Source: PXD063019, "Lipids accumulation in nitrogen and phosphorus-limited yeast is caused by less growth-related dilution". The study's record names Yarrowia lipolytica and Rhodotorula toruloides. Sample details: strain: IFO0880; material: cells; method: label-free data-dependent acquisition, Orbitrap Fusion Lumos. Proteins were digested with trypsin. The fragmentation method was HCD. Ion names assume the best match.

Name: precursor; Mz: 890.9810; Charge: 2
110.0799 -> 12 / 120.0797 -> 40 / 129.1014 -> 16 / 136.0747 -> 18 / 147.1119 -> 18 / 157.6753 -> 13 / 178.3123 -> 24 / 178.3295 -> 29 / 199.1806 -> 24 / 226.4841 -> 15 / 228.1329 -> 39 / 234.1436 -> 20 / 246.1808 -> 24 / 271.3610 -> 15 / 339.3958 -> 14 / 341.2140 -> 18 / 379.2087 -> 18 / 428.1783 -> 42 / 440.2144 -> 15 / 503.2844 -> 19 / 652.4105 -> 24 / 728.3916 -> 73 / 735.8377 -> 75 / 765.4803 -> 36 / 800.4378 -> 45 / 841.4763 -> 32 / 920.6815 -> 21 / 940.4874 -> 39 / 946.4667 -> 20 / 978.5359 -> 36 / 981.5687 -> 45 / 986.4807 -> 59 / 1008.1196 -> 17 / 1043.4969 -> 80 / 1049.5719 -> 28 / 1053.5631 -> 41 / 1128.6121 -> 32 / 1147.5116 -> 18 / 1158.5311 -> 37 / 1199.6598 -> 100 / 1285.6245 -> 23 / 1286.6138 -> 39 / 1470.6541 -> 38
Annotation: y1 147.1119, y2 234.1436, y8 728.3916, y9 841.4763, y10 978.5359, y11 1049.5719, b2 228.1329, b3 341.2140, b8 940.4874, b9 1053.5631, y1-H2O 129.1014, immonium Y 136.0747
ID: INLYDLAHLPSPAAASK
Posterior probability: 0.99
Modified residues: none
Formula: C81H129N21O24
Monoisotopic mass: 1779.9519 Da
Bond coverage: 8 of 16
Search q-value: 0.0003
Precursor neutral mass: 1779.947 Da